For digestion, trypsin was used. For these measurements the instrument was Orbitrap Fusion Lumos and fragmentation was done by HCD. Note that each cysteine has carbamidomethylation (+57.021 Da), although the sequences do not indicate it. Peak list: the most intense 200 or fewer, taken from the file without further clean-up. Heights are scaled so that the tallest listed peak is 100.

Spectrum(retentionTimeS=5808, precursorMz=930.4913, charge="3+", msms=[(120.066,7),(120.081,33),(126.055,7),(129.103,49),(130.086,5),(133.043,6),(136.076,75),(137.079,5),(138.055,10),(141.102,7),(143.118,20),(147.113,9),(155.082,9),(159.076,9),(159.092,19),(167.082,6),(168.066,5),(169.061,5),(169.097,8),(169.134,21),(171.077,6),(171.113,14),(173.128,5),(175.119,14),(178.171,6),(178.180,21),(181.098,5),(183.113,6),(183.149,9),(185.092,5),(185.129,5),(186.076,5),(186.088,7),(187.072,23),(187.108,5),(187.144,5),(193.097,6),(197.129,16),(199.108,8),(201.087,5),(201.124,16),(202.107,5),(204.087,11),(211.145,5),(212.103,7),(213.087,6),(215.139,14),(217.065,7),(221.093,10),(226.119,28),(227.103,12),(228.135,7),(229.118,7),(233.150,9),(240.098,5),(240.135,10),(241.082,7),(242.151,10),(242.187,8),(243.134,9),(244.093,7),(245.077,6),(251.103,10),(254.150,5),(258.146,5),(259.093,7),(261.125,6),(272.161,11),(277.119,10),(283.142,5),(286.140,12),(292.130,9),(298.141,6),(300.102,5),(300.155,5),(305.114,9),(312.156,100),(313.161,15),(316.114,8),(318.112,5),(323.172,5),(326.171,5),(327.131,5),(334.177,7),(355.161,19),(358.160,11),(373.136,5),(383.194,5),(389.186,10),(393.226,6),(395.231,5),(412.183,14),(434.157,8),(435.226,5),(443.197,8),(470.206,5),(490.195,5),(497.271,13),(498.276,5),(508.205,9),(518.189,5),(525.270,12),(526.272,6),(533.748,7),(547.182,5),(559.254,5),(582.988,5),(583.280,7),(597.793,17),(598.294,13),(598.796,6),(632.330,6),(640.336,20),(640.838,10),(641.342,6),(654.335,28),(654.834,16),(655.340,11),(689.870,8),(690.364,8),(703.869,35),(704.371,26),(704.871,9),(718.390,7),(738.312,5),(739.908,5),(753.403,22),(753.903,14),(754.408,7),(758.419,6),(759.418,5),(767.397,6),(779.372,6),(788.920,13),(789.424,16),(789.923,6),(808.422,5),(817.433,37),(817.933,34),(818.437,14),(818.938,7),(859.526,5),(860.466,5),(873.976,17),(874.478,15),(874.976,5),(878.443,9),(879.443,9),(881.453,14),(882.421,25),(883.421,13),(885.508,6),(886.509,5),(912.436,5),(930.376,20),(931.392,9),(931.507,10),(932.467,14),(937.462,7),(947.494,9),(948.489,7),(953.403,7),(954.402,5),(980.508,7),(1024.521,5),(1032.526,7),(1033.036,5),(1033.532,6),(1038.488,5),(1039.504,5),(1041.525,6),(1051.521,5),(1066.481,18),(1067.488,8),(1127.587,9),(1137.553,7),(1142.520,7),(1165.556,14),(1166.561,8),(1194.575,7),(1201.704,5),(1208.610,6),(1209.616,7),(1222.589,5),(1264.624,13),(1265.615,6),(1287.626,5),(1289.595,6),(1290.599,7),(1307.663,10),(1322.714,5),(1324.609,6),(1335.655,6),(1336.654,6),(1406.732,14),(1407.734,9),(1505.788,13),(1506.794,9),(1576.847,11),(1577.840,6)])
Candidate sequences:
  KLPETGTHDSAGLVVAGLM(+15.99)STLAAYGLT, 0.90
Calculated monoisotopic mass: 2788.4317 Da; Precursor error: +7.3 ppm; Explained intensity: 32%; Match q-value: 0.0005; Neutral mass: 2788.452 Da; Order taken from the database: K1-L2, P3-A11, S20-T21, L22-G26
Annotation: y1 = 120.066, imm. Y = 136.076, imm. Y+i = 137.079, y2-H2O = 215.139, internal-VAG = 228.135, y2 = 233.150, internal-AGL = 242.151, b2 = 242.187, y3-H2O = 272.161, internal-AYG = 292.130, internal-YGL = 334.177, internal-AGLM(+15.99) = 389.186, y4-H2O = 435.226, b12^2 = 597.793, b12^2+i = 598.294, b12^2+2i = 598.796, b13^2 = 654.335, b13^2+i = 654.834, b13^2+2i = 655.340, b14^2 = 703.869, b14^2+i = 704.371, b14^2+2i = 704.871, b15^2 = 753.403, b15^2+i = 753.903, b15^2+2i = 754.408, b16^2 = 788.920, b16^2+i = 789.424, b16^2+2i = 789.923, b17-H2O^2 = 808.422, b17^2 = 817.433, b17^2+i = 817.933, b17^2+2i = 818.437, b17^2+3i = 818.938, b18^2 = 873.976, b18^2+i = 874.478, b18^2+2i = 874.976, b19^2 = 947.494, b21-H2O^2 = 1032.526, b21-H2O^2+i = 1033.036, b21-H2O^2+2i = 1033.532, b21^2 = 1041.525, b11 = 1137.553, b12 = 1194.575, b13 = 1307.663, b14 = 1406.732, b14+i = 1407.734, b15 = 1505.788, b15+i = 1506.794, b16 = 1576.847, b16+i = 1577.840